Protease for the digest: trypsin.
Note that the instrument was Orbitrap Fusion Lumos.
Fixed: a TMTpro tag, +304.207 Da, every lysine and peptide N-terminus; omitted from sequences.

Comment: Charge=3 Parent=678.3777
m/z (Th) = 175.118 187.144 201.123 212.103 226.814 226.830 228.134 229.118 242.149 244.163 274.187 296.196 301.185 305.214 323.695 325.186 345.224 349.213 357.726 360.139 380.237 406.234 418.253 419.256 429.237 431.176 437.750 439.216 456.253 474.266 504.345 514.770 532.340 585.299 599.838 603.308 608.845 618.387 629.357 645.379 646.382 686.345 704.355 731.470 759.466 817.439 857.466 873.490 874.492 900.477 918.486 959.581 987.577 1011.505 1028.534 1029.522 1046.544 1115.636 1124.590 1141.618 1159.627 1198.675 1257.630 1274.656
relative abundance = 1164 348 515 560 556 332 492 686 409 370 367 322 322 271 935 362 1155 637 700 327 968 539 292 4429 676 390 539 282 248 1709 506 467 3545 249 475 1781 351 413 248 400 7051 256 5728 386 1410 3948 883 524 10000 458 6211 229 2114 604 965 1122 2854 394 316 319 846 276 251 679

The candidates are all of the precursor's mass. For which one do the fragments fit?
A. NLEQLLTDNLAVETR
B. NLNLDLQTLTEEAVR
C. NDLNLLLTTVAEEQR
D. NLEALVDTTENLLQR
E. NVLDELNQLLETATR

Answer: B
Count the b and y ions that match: 3 for A, 18 for B, 6 for C, 4 for D and 2 for E.

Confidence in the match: 0.99
Peak identities: 175.118 y1 +R; 274.187 y2 +V; 345.224 y3 +A; 474.266 y4 +E; 603.308 y5 +E; 704.355 y6 +T; 817.439 y7 +L; 918.486 y8 +T; 1046.544 y9 +Q; 1159.627 y10 +L; 1274.656 y11 +D; 419.256 b1 +N; 532.340 b2 +L; 646.382 b3 +N; 759.466 b4 +L; 874.492 b5 +D; 987.577 b6 +L; 1115.636 b7 +Q; 456.253 y4-18; 585.299 y5-18; 686.345 y6-18; 900.477 y8-18; 1028.534 y9-18; 1029.522 y9-17; 514.770 y9-18^2; 1141.618 y10-18; 1257.630 y11-17; 629.357 b3-17; 857.466 b5-17; 1198.675 b8-18; 504.345 a2; 618.387 a3; 731.470 a4; 959.581 a6; 201.123 int LD-28; 228.134 int LN; 229.118 int LD; 242.149 int LQ; 360.139 int TEE; 431.176 int TEEA; 305.214 tag ion